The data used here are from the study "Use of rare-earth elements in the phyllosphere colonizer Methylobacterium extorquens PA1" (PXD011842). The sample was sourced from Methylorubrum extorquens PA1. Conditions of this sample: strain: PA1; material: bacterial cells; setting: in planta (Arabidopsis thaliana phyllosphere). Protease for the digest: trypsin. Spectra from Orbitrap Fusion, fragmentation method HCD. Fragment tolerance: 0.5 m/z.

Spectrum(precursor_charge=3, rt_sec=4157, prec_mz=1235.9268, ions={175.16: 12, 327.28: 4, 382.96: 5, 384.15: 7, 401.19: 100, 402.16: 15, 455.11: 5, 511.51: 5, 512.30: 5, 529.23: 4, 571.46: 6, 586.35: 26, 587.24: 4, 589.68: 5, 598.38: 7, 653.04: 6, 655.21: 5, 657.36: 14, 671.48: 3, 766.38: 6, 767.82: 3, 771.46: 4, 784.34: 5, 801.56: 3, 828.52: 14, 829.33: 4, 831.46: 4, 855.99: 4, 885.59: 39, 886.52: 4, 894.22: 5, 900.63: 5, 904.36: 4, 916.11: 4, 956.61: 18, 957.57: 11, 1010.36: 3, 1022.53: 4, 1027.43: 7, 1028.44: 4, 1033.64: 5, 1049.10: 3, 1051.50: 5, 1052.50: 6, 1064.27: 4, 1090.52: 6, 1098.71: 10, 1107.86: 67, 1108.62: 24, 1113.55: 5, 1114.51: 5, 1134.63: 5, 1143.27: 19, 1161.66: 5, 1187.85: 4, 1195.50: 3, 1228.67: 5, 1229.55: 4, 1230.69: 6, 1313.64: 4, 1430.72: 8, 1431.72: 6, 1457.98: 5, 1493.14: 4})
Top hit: QTNTTGNTVDYIIAPGATGADTITTNSAAGGNAGQPER 0.90
Modifications: none; Molecular formula: C152H245N47O61; Theoretical neutral mass: 3704.7514 Da; Precursor mass error: +1.9 ppm; Explained intensity: 68%; Measured neutral mass: 3704.759 Da
Peaks accounted for: y3 401.19 | y24^2 1107.86 | y9 885.59 | y5 586.35 | y25^2 1143.27 | y10 956.61 | y3 isotope 402.16 | y8 828.52 | y6 657.36 | y1 175.16 | y10 isotope 957.57 | y24-H2O^2 1098.71 | y15 1430.72 | y11 1027.43 | y15 isotope 1431.72 | y12 1114.51 | y4-NH3 512.30 | y13 1228.67 | y5 isotope 587.24 | y11 isotope 1028.44 | y19^2 916.11 | y13 isotope 1229.55 | y9 isotope 886.52 | y8 isotope 829.33 | y7 771.46 | b3-NH3 327.28 | b11 1195.50